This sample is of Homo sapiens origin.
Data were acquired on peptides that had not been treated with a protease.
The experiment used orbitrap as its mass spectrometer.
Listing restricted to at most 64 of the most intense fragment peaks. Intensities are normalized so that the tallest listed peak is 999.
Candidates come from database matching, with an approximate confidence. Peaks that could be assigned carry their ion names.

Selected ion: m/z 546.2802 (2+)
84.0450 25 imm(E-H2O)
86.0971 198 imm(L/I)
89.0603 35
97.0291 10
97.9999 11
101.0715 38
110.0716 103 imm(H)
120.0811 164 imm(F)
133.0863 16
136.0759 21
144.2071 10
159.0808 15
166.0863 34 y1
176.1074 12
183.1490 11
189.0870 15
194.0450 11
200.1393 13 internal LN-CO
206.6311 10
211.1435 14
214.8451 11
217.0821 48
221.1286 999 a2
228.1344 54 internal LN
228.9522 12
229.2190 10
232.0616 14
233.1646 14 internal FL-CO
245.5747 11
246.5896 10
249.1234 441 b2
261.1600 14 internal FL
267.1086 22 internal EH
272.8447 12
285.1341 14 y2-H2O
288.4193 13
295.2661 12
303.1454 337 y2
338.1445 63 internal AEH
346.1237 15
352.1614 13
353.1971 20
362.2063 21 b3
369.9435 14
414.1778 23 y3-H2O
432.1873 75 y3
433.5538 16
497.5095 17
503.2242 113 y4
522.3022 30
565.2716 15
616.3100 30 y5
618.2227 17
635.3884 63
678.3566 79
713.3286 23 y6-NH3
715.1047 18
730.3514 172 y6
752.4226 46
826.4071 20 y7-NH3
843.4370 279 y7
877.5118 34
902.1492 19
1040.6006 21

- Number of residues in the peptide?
  9 residues long.

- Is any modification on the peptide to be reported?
  Nope.

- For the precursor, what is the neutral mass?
  1090.546 Da, obtained as 2 × (m/z − 1.00728).

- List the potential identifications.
  TFLNIAEHF - confident